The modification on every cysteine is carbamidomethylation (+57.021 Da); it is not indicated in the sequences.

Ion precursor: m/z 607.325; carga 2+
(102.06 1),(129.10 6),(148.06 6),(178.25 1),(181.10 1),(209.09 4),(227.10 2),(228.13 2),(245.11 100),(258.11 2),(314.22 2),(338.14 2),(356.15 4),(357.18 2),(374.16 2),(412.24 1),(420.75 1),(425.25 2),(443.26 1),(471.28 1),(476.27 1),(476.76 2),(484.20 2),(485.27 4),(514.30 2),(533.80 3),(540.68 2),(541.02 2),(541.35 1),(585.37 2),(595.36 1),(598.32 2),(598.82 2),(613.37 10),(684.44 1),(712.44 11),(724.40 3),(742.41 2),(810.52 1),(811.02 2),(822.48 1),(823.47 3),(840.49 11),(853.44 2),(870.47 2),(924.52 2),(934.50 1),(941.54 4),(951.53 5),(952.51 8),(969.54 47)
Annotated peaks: 102.06 [E immonium] | 148.06 [y(1)] | 227.10 [y(2)-H2O] | 228.13 [VQ internal] | 245.11 [y(2)] | 258.11 [QE internal] | 314.22 [b(3)] | 356.15 [y(3)-H2O] | 357.18 [VQE internal] | 374.16 [y(3)] | 412.24 [b(8)-NH3++] | 420.75 [b(8)++] | 425.25 [b(4)-H2O] | 443.26 [b(4)] | 476.27 [b(9)-H2O++] | 476.76 [b(9)-NH3++] | 484.20 [y(4)-H2O] | 485.27 [b(9)++] | 514.30 [b(5)] | 533.80 [b(10)++] | 585.37 [a(6)] | 595.36 [b(6)-H2O] | 598.32 [p-H2O++] | 598.82 [p-NH3++] | 613.37 [b(6)] | 684.44 [a(7)] | 712.44 [b(7)] | 822.48 [b(8)-H2O] | 823.47 [b(8)-NH3] | 840.49 [b(8)] | 941.54 [a(9)] | 951.53 [b(9)-H2O] | 952.51 [b(9)-NH3] | 969.54 [b(9)]
Call: KGKEAVVQEPE 0.99
Mods: none | Molecular formula: C52H88N14O19 | Calculated mass: 1212.6350 Da | Share of listed intensity explained: 88% | Bonds covered: 8 of 10 | From protein: Probable ATP-dependent RNA helicase DDX27 (DDX27, Q96GQ7) | Taxon: Homo sapiens | Observed mass: 1212.635 Da | Order taken from the database: K1-K3

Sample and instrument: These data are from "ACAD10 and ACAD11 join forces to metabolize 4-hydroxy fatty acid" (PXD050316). The sample is from Homo sapiens. The digesting enzyme was Glu-C. Instrument: Orbitrap Fusion Lumos, HCD.